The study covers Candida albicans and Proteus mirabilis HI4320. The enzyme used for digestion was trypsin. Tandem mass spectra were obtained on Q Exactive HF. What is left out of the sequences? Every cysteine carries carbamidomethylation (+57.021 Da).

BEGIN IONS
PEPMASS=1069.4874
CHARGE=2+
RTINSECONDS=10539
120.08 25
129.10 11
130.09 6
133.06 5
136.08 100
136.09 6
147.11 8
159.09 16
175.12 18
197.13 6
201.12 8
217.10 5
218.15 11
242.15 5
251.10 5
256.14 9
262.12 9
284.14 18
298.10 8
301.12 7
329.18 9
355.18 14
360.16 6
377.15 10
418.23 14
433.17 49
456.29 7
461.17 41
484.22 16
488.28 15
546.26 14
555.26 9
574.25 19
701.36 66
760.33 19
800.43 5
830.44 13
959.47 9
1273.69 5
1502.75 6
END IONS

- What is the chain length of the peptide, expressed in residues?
  18 amino acid residues.

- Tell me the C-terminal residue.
  Lysine, K.

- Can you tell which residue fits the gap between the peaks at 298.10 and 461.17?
  The peaks are 163.07 apart, matching tyrosine (Y) with residue mass 163.06.

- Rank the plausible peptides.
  {"(-17.03)-QADYIWFNGEMVPWAEAK": "confident"}

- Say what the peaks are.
  y1 (147.11), y2 (218.15), y4 (418.23), y6 (701.36), y7 (800.43), b3 (298.10), b4 (461.17), b5 (574.25), b6 (760.33), y1-18 (129.10), y1-17 (130.09), y2-17 (201.12), y3-18 (329.18), a4 (433.17), a5 (546.26), internal VP (197.13), internal PW-28 (256.14), internal FN (262.12), internal PW (284.14), internal NGE (301.12), internal PWA (355.18), internal EMV (360.16), internal PWAE (484.22), internal PWAEA (555.26), imm F (120.08), imm Y (136.08), imm W (159.09)